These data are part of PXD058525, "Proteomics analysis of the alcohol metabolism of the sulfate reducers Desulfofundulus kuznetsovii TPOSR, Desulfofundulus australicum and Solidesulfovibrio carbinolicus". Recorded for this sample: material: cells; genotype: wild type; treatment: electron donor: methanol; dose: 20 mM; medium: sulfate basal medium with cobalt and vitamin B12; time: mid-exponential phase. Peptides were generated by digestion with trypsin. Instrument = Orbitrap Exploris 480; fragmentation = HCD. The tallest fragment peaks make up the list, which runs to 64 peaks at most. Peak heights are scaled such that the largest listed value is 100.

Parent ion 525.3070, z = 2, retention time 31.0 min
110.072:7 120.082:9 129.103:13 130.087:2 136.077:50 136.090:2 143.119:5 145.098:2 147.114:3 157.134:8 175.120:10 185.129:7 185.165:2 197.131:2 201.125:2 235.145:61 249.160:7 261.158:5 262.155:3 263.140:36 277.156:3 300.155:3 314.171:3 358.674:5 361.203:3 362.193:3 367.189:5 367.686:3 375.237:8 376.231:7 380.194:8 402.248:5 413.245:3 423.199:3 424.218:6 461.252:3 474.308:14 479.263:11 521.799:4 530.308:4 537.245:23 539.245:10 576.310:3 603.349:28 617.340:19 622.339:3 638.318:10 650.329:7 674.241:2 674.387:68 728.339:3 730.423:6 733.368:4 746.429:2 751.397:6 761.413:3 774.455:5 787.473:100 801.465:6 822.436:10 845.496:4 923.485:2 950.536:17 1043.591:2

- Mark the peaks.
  {"175.120": "y1+", "262.155": "y2+", "375.237": "y3+", "474.308": "y4+", "603.349": "y5+", "674.387": "y6+", "787.473": "y7+", "950.536": "y8+", "263.140": "b2+", "576.310": "b5+", "235.145": "a2+", "157.134": "int(LA-CO)", "185.129": "int(LA)", "201.125": "int(LS)", "249.160": "int(YL-CO)", "277.156": "int(YL)", "300.155": "int(AEV)", "314.171": "int(LAE)", "413.245": "int(LAEV)", "136.077": "imm. Y"}

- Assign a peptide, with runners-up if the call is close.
  VYLAEVLSR
Estimated probability: 0.99
Probable co-eluting peptide: ELHVPVVALSQLNR [z=3] - b3+ 380.194, y3+ 402.248, b4+ 479.263, y4+ 530.308, y5+ 617.340, y6+ 730.423, b7+ 774.455, y7+ 801.465, b8+ 845.496